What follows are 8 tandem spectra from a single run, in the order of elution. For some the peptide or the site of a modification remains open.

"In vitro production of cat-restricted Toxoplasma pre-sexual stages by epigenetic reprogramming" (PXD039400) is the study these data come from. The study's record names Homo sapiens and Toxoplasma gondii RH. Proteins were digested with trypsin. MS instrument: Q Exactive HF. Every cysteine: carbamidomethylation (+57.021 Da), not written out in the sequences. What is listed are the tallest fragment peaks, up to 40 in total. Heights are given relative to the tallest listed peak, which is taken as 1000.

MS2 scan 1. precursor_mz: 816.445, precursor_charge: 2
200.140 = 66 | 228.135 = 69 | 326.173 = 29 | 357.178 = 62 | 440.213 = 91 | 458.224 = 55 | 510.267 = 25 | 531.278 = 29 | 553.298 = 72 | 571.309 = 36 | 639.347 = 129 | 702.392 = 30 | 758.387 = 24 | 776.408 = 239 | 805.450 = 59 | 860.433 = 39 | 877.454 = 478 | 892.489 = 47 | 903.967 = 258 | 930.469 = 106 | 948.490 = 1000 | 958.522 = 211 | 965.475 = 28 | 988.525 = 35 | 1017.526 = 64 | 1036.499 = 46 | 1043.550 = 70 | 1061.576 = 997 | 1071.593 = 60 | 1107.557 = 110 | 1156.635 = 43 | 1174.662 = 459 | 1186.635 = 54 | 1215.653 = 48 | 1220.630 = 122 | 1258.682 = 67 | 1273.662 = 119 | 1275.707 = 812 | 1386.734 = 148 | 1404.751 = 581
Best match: NLETLLATHSLYTR 99%
Explained intensity: 77%
Fragment ions:
200.140 = 66 a2 | 228.135 = 69 b2 | 326.173 = 29 ? | 357.178 = 62 b3 | 440.213 = 91 b4-H2O | 458.224 = 55 b4 | 510.267 = 25 ? | 531.278 = 29 ? | 553.298 = 72 b5-H2O | 571.309 = 36 b5 | 639.347 = 129 y5 | 702.392 = 30 ? | 758.387 = 24 ? | 776.408 = 239 y6 | 805.450 = 59 ? | 860.433 = 39 y7-NH3 | 877.454 = 478 y7 | 892.489 = 47 ? | 903.967 = 258 ? | 930.469 = 106 ? | 948.490 = 1000 y8 | 958.522 = 211 ? | 965.475 = 28 ? | 988.525 = 35 ? | 1017.526 = 64 ? | 1036.499 = 46 ? | 1043.550 = 70 ? | 1061.576 = 997 y9 | 1071.593 = 60 ? | 1107.557 = 110 ? | 1156.635 = 43 ? | 1174.662 = 459 y10 | 1186.635 = 54 ? | 1215.653 = 48 ? | 1220.630 = 122 ? | 1258.682 = 67 y11-NH3 | 1273.662 = 119 ? | 1275.707 = 812 y11 | 1386.734 = 148 y12-H2O | 1404.751 = 581 y12

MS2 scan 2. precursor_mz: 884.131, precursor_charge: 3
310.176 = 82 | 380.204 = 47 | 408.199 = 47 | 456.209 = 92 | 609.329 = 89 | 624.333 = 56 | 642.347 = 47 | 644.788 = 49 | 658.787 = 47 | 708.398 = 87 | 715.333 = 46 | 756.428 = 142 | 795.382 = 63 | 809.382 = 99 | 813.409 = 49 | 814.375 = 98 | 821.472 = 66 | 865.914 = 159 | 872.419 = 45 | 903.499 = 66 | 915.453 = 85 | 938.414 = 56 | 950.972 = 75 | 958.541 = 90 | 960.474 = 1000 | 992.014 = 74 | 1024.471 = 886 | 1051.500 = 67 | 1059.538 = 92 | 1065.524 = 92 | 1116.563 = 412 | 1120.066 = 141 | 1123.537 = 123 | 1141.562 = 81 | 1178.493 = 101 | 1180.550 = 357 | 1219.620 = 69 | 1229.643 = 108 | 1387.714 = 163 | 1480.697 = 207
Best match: VLPDDKPNAEAINSDLHLVAIDYK 90%
Explained intensity: 15%
Fragment ions:
310.176 = 82 y2 | 380.204 = 47 ? | 408.199 = 47 ? | 456.209 = 92 ? | 609.329 = 89 y5 | 624.333 = 56 ? | 642.347 = 47 ? | 644.788 = 49 ? | 658.787 = 47 ? | 708.398 = 87 y6 | 715.333 = 46 ? | 756.428 = 142 ? | 795.382 = 63 ? | 809.382 = 99 ? | 813.409 = 49 y22³⁺ | 814.375 = 98 ? | 821.472 = 66 y7 | 865.914 = 159 ? | 872.419 = 45 ? | 903.499 = 66 ? | 915.453 = 85 b17²⁺ | 938.414 = 56 ? | 950.972 = 75 ? | 958.541 = 90 y8 | 960.474 = 1000 ? | 992.014 = 74 y18²⁺ | 1024.471 = 886 ? | 1051.500 = 67 ? | 1059.538 = 92 ? | 1065.524 = 92 ? | 1116.563 = 412 ? | 1120.066 = 141 ? | 1123.537 = 123 ? | 1141.562 = 81 ? | 1178.493 = 101 ? | 1180.550 = 357 ? | 1219.620 = 69 y22²⁺ | 1229.643 = 108 ? | 1387.714 = 163 y12 | 1480.697 = 207 ?

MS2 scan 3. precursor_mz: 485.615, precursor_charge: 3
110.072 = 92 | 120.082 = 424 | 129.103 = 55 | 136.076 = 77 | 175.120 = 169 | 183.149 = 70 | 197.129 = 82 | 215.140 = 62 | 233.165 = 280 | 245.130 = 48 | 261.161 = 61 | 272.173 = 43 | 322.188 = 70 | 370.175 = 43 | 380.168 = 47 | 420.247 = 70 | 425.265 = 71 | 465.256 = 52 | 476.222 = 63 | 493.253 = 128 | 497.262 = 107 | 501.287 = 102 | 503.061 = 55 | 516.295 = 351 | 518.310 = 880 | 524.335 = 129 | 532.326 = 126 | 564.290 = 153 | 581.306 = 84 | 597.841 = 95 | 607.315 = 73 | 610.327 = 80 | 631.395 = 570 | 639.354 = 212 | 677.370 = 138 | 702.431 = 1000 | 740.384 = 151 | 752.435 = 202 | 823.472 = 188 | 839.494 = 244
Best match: FLALGNHALPVFR 99%
Explained intensity: 60%
Fragment ions:
110.072 = 92 immonium H | 120.082 = 424 immonium F | 129.103 = 55 ? | 136.076 = 77 ? | 175.120 = 169 y1 | 183.149 = 70 ? | 197.129 = 82 internal-PV | 215.140 = 62 ? | 233.165 = 280 a2 | 245.130 = 48 ? | 261.161 = 61 b2 | 272.173 = 43 ? | 322.188 = 70 y2 | 370.175 = 43 ? | 380.168 = 47 internal-GNHA | 420.247 = 70 y7²⁺ | 425.265 = 71 ? | 465.256 = 52 ? | 476.222 = 63 ? | 493.253 = 128 ? | 497.262 = 107 ? | 501.287 = 102 y4-NH3 | 503.061 = 55 ? | 516.295 = 351 ? | 518.310 = 880 y4 | 524.335 = 129 ? | 532.326 = 126 ? | 564.290 = 153 ? | 581.306 = 84 ? | 597.841 = 95 y11²⁺ | 607.315 = 73 ? | 610.327 = 80 ? | 631.395 = 570 y5 | 639.354 = 212 ? | 677.370 = 138 ? | 702.431 = 1000 y6 | 740.384 = 151 ? | 752.435 = 202 ? | 823.472 = 188 ? | 839.494 = 244 y7

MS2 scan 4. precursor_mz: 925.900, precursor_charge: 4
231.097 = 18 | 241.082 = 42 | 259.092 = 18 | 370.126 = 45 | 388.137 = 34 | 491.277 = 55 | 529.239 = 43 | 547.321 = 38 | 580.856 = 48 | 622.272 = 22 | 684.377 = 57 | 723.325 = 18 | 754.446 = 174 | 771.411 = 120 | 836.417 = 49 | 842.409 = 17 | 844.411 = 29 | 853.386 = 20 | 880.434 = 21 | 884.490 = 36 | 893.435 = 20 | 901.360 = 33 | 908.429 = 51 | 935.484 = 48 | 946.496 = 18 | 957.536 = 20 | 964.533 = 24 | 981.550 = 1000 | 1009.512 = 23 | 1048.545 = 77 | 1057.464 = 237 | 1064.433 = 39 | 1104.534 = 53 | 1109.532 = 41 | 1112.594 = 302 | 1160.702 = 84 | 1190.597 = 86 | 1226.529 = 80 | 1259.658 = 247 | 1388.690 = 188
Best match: EEEVGAGDQGHMFGYACDETEEFMPLSHSLATR 90%
Explained intensity: 62%
Fragment ions:
231.097 = 18 a2 | 241.082 = 42 b2-H2O | 259.092 = 18 b2 | 370.126 = 45 b3-H2O | 388.137 = 34 b3 | 491.277 = 55 y9²⁺ | 529.239 = 43 ? | 547.321 = 38 y5 | 580.856 = 48 ? | 622.272 = 22 ? | 684.377 = 57 y6 | 723.325 = 18 ? | 754.446 = 174 ? | 771.411 = 120 y7 | 836.417 = 49 ? | 842.409 = 17 ? | 844.411 = 29 ? | 853.386 = 20 ? | 880.434 = 21 ? | 884.490 = 36 y8 | 893.435 = 20 ? | 901.360 = 33 ? | 908.429 = 51 ? | 935.484 = 48 ? | 946.496 = 18 ? | 957.536 = 20 ? | 964.533 = 24 y9-NH3 | 981.550 = 1000 y9 | 1009.512 = 23 ? | 1048.545 = 77 ? | 1057.464 = 237 ? | 1064.433 = 39 ? | 1104.534 = 53 ? | 1109.532 = 41 ? | 1112.594 = 302 y10 | 1160.702 = 84 ? | 1190.597 = 86 ? | 1226.529 = 80 ? | 1259.658 = 247 y11 | 1388.690 = 188 y12

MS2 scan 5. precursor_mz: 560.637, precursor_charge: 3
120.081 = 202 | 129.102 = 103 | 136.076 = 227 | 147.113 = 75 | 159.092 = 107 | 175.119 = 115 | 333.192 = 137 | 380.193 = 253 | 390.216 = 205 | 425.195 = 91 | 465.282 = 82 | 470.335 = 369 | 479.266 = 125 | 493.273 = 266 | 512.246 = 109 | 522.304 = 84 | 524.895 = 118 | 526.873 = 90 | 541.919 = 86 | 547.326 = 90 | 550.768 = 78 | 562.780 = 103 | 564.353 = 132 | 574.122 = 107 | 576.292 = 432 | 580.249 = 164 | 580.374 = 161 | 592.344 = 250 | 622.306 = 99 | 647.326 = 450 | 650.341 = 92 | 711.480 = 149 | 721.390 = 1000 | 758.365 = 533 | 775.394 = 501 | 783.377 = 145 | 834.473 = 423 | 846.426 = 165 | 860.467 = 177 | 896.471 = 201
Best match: LEHLVELAQAWGWK 99%
Explained intensity: 62%
Fragment ions:
120.081 = 202 ? | 129.102 = 103 y1-H2O | 136.076 = 227 ? | 147.113 = 75 y1 | 159.092 = 107 immonium W | 175.119 = 115 ? | 333.192 = 137 y2 | 380.193 = 253 b3 | 390.216 = 205 y3 | 425.195 = 91 ? | 465.282 = 82 a4 | 470.335 = 369 ? | 479.266 = 125 ? | 493.273 = 266 b4 | 512.246 = 109 ? | 522.304 = 84 ? | 524.895 = 118 ? | 526.873 = 90 ? | 541.919 = 86 ? | 547.326 = 90 ? | 550.768 = 78 ? | 562.780 = 103 ? | 564.353 = 132 a5 | 574.122 = 107 ? | 576.292 = 432 y4 | 580.249 = 164 ? | 580.374 = 161 ? | 592.344 = 250 b5 | 622.306 = 99 ? | 647.326 = 450 y5 | 650.341 = 92 ? | 711.480 = 149 ? | 721.390 = 1000 b6 | 758.365 = 533 y6-NH3 | 775.394 = 501 y6 | 783.377 = 145 ? | 834.473 = 423 b7 | 846.426 = 165 y7 | 860.467 = 177 ? | 896.471 = 201 ?

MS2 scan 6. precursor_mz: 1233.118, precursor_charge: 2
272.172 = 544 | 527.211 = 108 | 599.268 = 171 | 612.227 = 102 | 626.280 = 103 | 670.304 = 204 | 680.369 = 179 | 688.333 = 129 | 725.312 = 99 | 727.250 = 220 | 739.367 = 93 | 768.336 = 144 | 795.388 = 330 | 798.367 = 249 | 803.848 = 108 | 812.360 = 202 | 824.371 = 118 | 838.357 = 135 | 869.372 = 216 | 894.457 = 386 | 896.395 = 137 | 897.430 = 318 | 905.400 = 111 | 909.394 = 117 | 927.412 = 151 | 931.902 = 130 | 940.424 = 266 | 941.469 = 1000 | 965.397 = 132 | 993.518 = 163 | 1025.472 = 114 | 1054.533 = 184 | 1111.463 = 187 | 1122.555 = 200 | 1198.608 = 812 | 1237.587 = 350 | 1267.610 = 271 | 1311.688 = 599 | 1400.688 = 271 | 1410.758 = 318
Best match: EQPGDSELAQVLGSLPGVDVSDPR 90%
Explained intensity: 45%
Fragment ions:
272.172 = 544 y2 | 527.211 = 108 b5 | 599.268 = 171 internal-PGDSEL | 612.227 = 102 ? | 626.280 = 103 ? | 670.304 = 204 ? | 680.369 = 179 ? | 688.333 = 129 y6 | 725.312 = 99 ? | 727.250 = 220 ? | 739.367 = 93 ? | 768.336 = 144 ? | 795.388 = 330 ? | 798.367 = 249 ? | 803.848 = 108 ? | 812.360 = 202 ? | 824.371 = 118 ? | 838.357 = 135 b8-H2O | 869.372 = 216 ? | 894.457 = 386 ? | 896.395 = 137 ? | 897.430 = 318 ? | 905.400 = 111 ? | 909.394 = 117 b9-H2O | 927.412 = 151 b9 | 931.902 = 130 ? | 940.424 = 266 ? | 941.469 = 1000 y9 | 965.397 = 132 ? | 993.518 = 163 ? | 1025.472 = 114 ? | 1054.533 = 184 ? | 1111.463 = 187 ? | 1122.555 = 200 ? | 1198.608 = 812 y12 | 1237.587 = 350 ? | 1267.610 = 271 b12 | 1311.688 = 599 y13 | 1400.688 = 271 ? | 1410.758 = 318 y14

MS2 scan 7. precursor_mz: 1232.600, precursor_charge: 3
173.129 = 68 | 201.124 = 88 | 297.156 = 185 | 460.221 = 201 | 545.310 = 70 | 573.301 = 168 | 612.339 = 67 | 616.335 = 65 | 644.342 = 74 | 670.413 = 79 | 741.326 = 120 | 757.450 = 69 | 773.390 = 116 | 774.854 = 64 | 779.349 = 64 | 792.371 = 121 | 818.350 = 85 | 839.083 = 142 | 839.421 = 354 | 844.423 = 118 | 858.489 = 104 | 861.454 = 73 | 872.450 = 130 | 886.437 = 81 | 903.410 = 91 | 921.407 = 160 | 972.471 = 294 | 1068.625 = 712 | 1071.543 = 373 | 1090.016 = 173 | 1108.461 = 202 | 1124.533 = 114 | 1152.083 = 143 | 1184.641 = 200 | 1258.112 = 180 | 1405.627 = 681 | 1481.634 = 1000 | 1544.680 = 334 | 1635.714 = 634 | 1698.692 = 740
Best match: SLIPAQYIAEAQVIQMLQGCPYNGEEGEEKDSK 60%
Fragment ions:
173.129 = 68 a2 | 201.124 = 88 b2 | 297.156 = 185 internal-PAQ | 460.221 = 201 internal-PAQY | 545.310 = 70 ? | 573.301 = 168 internal-PAQYI | 612.339 = 67 ? | 616.335 = 65 ? | 644.342 = 74 internal-PAQYIA | 670.413 = 79 ? | 741.326 = 120 y13²⁺ | 757.450 = 69 ? | 773.390 = 116 ? | 774.854 = 64 ? | 779.349 = 64 ? | 792.371 = 121 y7 | 818.350 = 85 ? | 839.083 = 142 ? | 839.421 = 354 ? | 844.423 = 118 ? | 858.489 = 104 ? | 861.454 = 73 ? | 872.450 = 130 ? | 886.437 = 81 ? | 903.410 = 91 y8-H2O | 921.407 = 160 y8 | 972.471 = 294 ? | 1068.625 = 712 ? | 1071.543 = 373 ? | 1090.016 = 173 ? | 1108.461 = 202 ? | 1124.533 = 114 ? | 1152.083 = 143 ? | 1184.641 = 200 ? | 1258.112 = 180 ? | 1405.627 = 681 y25²⁺ | 1481.634 = 1000 y13 | 1544.680 = 334 ? | 1635.714 = 634 ? | 1698.692 = 740 y15

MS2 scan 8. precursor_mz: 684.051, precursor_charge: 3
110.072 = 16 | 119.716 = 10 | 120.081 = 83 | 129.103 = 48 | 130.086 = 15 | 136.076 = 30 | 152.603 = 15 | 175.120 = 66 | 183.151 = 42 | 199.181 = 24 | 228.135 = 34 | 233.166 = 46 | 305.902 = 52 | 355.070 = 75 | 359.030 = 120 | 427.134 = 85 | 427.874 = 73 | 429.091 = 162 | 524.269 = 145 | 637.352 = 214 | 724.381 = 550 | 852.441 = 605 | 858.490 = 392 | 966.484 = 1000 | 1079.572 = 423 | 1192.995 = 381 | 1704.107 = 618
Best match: SWKPLVFILNQSLAMFR 99%
Explained intensity: 66%
Fragment ions:
110.072 = 16 ? | 119.716 = 10 ? | 120.081 = 83 immonium F | 129.103 = 48 ? | 130.086 = 15 ? | 136.076 = 30 ? | 152.603 = 15 ? | 175.120 = 66 y1 | 183.151 = 42 ? | 199.181 = 24 ? | 228.135 = 34 internal-LN | 233.166 = 46 ? | 305.902 = 52 ? | 355.070 = 75 ? | 359.030 = 120 ? | 427.134 = 85 ? | 427.874 = 73 ? | 429.091 = 162 ? | 524.269 = 145 y4 | 637.352 = 214 y5 | 724.381 = 550 y6 | 852.441 = 605 y7 | 858.490 = 392 b7 | 966.484 = 1000 y8 | 1079.572 = 423 y9 | 1192.995 = 381 ? | 1704.107 = 618 ?